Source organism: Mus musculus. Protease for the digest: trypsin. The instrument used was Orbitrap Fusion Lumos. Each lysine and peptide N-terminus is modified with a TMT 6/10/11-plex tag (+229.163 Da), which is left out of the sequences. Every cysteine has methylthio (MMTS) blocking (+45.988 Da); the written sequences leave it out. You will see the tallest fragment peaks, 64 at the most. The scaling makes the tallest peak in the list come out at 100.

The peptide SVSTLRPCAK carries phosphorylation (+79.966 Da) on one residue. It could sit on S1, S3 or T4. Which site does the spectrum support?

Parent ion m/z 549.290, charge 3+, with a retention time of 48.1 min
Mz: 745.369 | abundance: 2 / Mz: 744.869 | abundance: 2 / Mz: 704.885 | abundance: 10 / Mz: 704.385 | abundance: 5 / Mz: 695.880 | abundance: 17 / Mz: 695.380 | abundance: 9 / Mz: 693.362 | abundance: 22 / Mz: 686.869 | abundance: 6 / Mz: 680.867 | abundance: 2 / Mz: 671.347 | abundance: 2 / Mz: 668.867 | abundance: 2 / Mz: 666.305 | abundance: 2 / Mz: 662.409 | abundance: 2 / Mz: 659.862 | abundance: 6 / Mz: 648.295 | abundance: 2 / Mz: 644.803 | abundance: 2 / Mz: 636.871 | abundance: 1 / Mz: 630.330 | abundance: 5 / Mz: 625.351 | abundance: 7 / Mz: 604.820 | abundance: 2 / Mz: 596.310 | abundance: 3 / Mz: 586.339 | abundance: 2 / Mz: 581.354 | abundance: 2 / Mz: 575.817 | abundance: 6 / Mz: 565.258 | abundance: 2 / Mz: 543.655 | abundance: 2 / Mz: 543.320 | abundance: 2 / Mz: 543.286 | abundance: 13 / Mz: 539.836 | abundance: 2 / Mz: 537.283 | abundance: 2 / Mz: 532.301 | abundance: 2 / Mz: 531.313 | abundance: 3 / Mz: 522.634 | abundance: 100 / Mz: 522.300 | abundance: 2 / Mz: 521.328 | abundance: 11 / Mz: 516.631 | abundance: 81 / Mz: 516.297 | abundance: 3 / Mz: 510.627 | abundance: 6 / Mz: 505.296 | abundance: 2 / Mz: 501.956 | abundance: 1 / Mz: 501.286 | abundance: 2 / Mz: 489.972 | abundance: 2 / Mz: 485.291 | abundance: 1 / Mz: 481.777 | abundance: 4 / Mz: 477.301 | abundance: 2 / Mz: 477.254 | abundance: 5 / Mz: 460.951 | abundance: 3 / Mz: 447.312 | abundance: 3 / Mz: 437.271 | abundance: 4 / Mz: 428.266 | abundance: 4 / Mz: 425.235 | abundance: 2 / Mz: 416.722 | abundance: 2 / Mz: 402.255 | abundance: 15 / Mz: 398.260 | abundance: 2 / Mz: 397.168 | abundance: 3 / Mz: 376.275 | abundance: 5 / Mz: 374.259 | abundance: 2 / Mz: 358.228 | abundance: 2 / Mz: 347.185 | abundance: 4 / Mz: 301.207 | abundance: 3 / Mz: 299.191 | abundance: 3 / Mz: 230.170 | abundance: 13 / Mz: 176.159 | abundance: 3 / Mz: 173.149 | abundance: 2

When tested against b1 at 397.168, y8²⁺ at 575.817 and y9²⁺ at 625.351, the placement at S1 holds and the placement at S3 does not. The signal assigned to b1 at 397.168, y8²⁺ at 575.817 and y9²⁺ at 625.351 is compatible with S1 and not with T4. It sits on S1: S[Phospho]VSTLRPCAK.

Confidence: very high, 99%
Ion assignments: y1 at 376.275; y2 at 447.312; y3 at 596.310; y4 at 693.362; y4²⁺ at 347.185; y5²⁺ at 425.235; y6²⁺ at 481.777; y7²⁺ at 532.301; y8²⁺ at 575.817; y9²⁺ at 625.351; b1 at 397.168; b6²⁺ at 477.254; y5-NH3²⁺ at 416.722; b2-H3PO4 at 398.260; b3-H3PO4 at 485.291; b3-H2O at 565.258; b4-H3PO4 at 586.339; b4-H2O at 666.305; b6-H3PO4²⁺ at 428.266; p-H3PO4³⁺ at 516.631; p-H2O³⁺ at 543.286; intact tag at 230.170